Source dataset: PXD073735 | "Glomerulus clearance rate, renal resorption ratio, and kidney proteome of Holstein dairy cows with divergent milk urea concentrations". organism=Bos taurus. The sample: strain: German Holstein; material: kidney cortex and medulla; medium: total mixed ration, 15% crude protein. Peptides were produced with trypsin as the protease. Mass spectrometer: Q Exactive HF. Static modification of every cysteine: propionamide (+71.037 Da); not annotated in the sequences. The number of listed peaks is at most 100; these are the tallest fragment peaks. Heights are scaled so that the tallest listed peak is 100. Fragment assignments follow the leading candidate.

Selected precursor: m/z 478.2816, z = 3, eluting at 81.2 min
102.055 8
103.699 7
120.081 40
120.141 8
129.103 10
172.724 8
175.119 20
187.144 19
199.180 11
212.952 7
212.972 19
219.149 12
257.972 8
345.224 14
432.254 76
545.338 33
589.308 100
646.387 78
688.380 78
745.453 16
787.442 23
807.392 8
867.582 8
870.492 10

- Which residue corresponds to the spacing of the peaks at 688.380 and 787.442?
  The gap is 99.062, which matches valine (V), residue mass 99.068.

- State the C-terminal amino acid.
  Residue: arginine (R).

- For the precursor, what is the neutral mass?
  In daltons, 1431.823, from (m/z − 1.00728) × 3.

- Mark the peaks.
  175.119	y1
345.224	y3
432.254	y4
545.338	y5
646.387	y6
745.453	y7
589.308	b5
688.380	b6
787.442	b7
870.492	b8-H2O
120.081	immonium F

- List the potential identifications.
  RIGFDVVTLSGIR
Reliability: 0.99

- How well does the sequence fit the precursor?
  Theoretical m/z 478.2805; mass error +2.2 ppm.

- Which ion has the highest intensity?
  mz=589.308; ion=b5; description=the first 5 residues (RIGFD), charge 1+

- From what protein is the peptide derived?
  Cancer-related nucleoside-triphosphatase homolog (NTPCR, Q1LZ78), residues 47 to 59.